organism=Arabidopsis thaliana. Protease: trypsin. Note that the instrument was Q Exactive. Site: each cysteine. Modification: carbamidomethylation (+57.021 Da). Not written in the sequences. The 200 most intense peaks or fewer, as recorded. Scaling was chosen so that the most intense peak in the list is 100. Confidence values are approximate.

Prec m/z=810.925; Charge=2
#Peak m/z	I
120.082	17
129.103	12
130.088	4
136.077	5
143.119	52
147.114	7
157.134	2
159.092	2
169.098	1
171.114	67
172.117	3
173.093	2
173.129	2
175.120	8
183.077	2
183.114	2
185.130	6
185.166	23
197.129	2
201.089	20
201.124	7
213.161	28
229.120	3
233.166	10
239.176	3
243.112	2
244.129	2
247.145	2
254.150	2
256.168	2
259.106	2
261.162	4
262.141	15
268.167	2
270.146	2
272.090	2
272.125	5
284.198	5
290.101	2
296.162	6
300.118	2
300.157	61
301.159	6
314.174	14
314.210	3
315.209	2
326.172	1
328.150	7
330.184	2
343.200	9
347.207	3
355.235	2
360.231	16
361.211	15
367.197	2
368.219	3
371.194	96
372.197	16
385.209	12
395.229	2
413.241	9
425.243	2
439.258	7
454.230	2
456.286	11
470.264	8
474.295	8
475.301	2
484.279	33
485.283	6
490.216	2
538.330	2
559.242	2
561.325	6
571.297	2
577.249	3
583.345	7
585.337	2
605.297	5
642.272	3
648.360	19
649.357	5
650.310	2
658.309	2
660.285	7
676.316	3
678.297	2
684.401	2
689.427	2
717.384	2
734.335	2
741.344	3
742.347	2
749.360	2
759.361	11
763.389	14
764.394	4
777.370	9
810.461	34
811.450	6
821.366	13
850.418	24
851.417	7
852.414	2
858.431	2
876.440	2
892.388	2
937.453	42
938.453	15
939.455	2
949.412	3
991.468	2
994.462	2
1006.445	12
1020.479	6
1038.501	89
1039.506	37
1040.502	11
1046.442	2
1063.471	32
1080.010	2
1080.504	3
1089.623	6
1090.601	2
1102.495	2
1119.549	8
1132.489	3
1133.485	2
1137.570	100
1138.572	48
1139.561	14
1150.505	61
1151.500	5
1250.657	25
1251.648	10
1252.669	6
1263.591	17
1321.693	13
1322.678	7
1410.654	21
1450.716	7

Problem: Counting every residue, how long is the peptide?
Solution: Number of residues: 16.

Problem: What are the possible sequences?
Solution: AVEAIVTSSDSSLVDK - 0.99

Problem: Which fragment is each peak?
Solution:
1137.570	y11
371.194	b4
1038.501	y10
171.114	b2
300.157	b3
143.119	a2
1138.572	y11 13C
937.453	y9
1039.506	y10 13C
484.279	b5
213.161	int IV
1250.657	y12
850.418	y8
185.166	int IV-CO
201.089	int EA
648.360	y6
372.197	b4 13C
361.211	y3
938.453	y9 13C
262.141	y2
314.174	int EAI
763.389	y7
1321.693	y13
129.103	y1-H2O
456.286	y4-H2O
1040.502	y10 13C2
343.200	y3-H2O
413.241	int VEAI
1119.549	y11-H2O
474.295	y4
147.114	y1
851.417	y8 13C
201.124	int VT
583.345	b6
185.130	int AI
485.283	b5 13C
561.325	y5
296.162	int EAI-H2O
301.159	b3 13C
284.198	int AIV
764.394	y7 13C
130.088	y1-NH3
229.120	int VE
172.117	b2 13C
314.210	int IVT
157.134	int AI-CO
173.093	int EA-CO
684.401	b7
939.455	y9 13C2
852.414	y8 13C2
290.101	int SSD
173.129	int VT-CO
183.077	int EA-H2O
183.114	int VT-H2O
272.090	int SSD-H2O
475.301	y4 13C
244.129	y2-H2O

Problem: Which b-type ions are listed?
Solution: b2, b3, b4, b5, b6 and b7.

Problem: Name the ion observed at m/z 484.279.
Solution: The identity of the m/z 484.279 peak is b5: the first 5 residues (AVEAI), charge 1+.

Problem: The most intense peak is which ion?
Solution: m/z 1137.570 = y11; the last 11 residues (VTSSDSSLVDK), charge 1+.